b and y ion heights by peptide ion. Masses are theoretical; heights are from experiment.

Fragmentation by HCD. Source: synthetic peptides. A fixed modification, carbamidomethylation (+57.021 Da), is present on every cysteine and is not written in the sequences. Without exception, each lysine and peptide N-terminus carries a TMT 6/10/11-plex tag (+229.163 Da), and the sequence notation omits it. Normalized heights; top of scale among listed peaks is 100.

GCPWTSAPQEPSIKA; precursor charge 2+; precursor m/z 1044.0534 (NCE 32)
(447.222,72.0) <b_2>
(447.313,33.0) <y_2>
(544.275,10.0) <b_3>
(560.397,13.0) <y_3>
(730.354,18.0) <b_4>
(744.482,100.0) <y_5>
(831.402,32.0) <b_5>
(873.524,17.0) <y_6>
(918.434,36.0) <b_6>
(989.471,71.0) <b_7>
(999.530,21.0) <b_14++>
(1098.636,83.0) <y_8>
(1169.673,20.0) <y_9>
(1256.705,17.0) <y_10>
(1343.625,28.0) <b_10>
(1357.752,15.0) <y_11>
(1640.885,14.0) <y_13>

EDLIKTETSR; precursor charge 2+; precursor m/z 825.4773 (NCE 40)
(175.119,43.0) <y_1>
(262.151,9.0) <y_2>
(359.213,24.0) <b_1>
(363.199,35.0) <y_3>
(474.240,100.0) <b_2>
(475.777,3.0) <y_6++>
(492.241,8.0) <y_4>
(529.337,8.0) <b_5++>
(532.319,3.0) <y_7++>
(579.860,7.0) <b_6++>
(587.324,40.0) <b_3>
(588.861,38.0) <y_8++>
(593.289,15.0) <y_5>
(644.382,13.0) <b_7++>
(646.375,8.0) <y_9++>
(694.906,4.0) <b_8++>
(700.408,27.0) <b_4>
(738.422,10.0) <b_9++>
(950.547,15.0) <y_6>
(1057.666,8.0) <b_5>
(1063.631,14.0) <y_7>
(1158.714,5.0) <b_6>
(1176.715,39.0) <y_8>
(1287.756,6.0) <b_7>
(1291.742,22.0) <y_9>
(1388.804,2.0) <b_8>
(1475.836,26.0) <b_9>

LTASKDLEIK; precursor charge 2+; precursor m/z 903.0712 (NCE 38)
(343.254,47.0) <b_1>
(376.276,100.0) <y_1>
(444.302,35.0) <b_2>
(489.360,53.0) <y_2>
(515.339,27.0) <b_3>
(537.832,32.0) <b_6++>
(602.371,20.0) <b_4>
(618.402,21.0) <y_3>
(645.905,10.0) <y_7++>
(658.895,45.0) <b_8++>
(681.424,13.0) <y_8++>
(731.486,74.0) <y_4>
(731.948,18.0) <y_9++>
(846.513,25.0) <y_5>
(959.629,14.0) <b_5>
(1074.656,76.0) <b_6>
(1187.740,17.0) <b_7>
(1203.771,9.0) <y_6>
(1290.803,20.0) <y_7>
(1316.783,43.0) <b_8>
(1361.840,9.0) <y_8>
(1429.867,19.0) <b_9>
(1462.888,14.0) <y_9>